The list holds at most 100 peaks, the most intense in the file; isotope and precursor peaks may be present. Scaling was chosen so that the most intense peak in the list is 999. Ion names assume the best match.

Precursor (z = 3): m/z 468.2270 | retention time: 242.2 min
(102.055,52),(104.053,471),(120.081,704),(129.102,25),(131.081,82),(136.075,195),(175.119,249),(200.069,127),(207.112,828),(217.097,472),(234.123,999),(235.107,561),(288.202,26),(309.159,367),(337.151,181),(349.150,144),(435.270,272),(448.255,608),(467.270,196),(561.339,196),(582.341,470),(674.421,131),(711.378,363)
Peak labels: immonium E = 102.055, immonium M = 104.053, immonium F = 120.081, a2 = 131.081, y1 = 175.119, y2 = 288.202, y3 = 435.270, y4 = 582.341, y5 = 711.378
Peptide matches:
#1 SASDSLMEFFLR, very likely
Mods: none
Theoretical neutral mass: 1401.6599 Da
Precursor error: -0.5 ppm
Intensity explained: 35%
Bonds covered: 5 of 11
Measured neutral mass: 1401.659 Da
Residues the ladder does not order: S1-M7

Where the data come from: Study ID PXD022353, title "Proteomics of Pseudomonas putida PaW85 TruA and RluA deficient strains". The sample analysed here came from Pseudomonas putida KT2440. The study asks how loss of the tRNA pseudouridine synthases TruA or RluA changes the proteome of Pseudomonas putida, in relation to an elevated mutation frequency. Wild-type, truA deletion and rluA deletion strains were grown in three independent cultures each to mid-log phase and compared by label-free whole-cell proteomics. Recorded for this sample: strain: PaW85 (KT2440 isogenic); material: whole cells; genotype: wild type; medium: M9 glucose + casamino acids; time: mid-log phase. The proteins underwent trypsin digestion. The instrument used was LTQ Orbitrap XL.